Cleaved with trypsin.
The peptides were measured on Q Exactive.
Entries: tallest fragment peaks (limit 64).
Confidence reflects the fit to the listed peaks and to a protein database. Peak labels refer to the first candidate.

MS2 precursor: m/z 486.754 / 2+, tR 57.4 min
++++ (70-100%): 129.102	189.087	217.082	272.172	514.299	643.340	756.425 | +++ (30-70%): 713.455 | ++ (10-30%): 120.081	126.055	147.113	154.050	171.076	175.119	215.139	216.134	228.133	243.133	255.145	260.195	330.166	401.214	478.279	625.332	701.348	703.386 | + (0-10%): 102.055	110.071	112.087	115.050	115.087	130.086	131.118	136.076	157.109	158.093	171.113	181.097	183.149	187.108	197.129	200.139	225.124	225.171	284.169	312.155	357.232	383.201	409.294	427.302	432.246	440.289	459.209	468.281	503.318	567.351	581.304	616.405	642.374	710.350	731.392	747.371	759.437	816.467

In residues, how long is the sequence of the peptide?
8 amino acid residues.

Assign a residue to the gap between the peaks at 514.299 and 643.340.
With a residue mass of 129.043, glutamate (E) matches the gap of 129.041.

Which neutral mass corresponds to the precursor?
Mass (neutral) 971.493 Da, computed as (m/z − 1.00728) × 2.

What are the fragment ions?
y1: 175.12
y2: 272.17
y3: 401.21
y4: 514.30
y5: 643.34
y6: 756.43
b2: 217.08
b3: 330.17
b4: 459.21
y1-H2O: 157.11
y1-NH3: 158.09
y2-NH3: 255.15
y3-H2O: 383.20
y5-H2O: 625.33
b3-H2O: 312.16
a2: 189.09
int(EL-CO): 215.14
int(EL-H2O): 225.12
int(EL): 243.13
imm. E: 102.06
imm. R-NH3: 112.09

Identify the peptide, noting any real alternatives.
SELEIEPR
Confidence: 0.99
Other candidates: none found

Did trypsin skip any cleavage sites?
None were missed.